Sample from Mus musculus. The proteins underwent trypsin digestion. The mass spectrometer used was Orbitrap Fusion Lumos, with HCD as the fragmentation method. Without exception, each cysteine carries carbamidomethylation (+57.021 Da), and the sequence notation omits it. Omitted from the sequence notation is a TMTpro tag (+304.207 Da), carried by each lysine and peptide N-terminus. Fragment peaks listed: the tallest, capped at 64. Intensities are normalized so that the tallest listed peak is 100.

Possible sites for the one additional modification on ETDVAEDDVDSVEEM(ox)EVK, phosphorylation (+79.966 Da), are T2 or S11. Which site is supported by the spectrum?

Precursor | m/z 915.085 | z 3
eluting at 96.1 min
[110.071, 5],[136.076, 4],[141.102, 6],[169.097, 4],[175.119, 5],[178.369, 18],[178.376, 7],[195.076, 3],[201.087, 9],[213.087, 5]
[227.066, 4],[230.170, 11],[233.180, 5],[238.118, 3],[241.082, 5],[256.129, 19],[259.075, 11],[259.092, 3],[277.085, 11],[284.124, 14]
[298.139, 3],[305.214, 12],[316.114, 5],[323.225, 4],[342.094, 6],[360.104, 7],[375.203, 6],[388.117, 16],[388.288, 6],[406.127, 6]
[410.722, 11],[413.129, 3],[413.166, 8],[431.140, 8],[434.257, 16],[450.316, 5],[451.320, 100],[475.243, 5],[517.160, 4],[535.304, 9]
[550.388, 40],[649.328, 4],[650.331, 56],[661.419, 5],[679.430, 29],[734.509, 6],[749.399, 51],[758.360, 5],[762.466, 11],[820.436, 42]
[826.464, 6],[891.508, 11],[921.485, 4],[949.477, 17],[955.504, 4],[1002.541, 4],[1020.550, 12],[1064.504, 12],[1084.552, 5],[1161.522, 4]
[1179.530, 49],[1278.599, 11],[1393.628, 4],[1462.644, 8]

The site turns out to be S11: ETDVAEDDVDS(ph)VEEM(ox)EVK. Supporting ion data: b3 at 650.331, b4 at 749.399 and b8 at 1179.530. Fit: S11, not T2.

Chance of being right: 0.99
Peak assignments: 451.320 = y1, 550.388 = y2, 679.430 = y3, 826.464 = y4, 955.504 = y5, 1084.552 = y6, 434.257 = b1, 535.304 = b2, 650.331 = b3, 749.399 = b4, 820.436 = b5, 949.477 = b6, 1064.504 = b7, 1179.530 = b8, 1278.599 = b9, 1393.628 = b10, 661.419 = y3-H2O, 762.466 = y4-CH4SO, 891.508 = y5-CH4SO, 1020.550 = y6-CH4SO, 1161.522 = b8-H2O, 1462.644 = b11-H3PO4, 921.485 = a6, 201.087 = int. AE, 241.082 = int. EE-H2O, 259.075 = int. EM(ox)-H2O, 259.092 = int. EE, 277.085 = int. EM(ox), 316.114 = int. AED, 342.094 = int. EDD-H2O, 360.104 = int. EDD, 388.117 = int. EEM(ox)-H2O, 406.127 = int. EEM(ox), 431.140 = int. AEDD, 305.214 = cleaved tag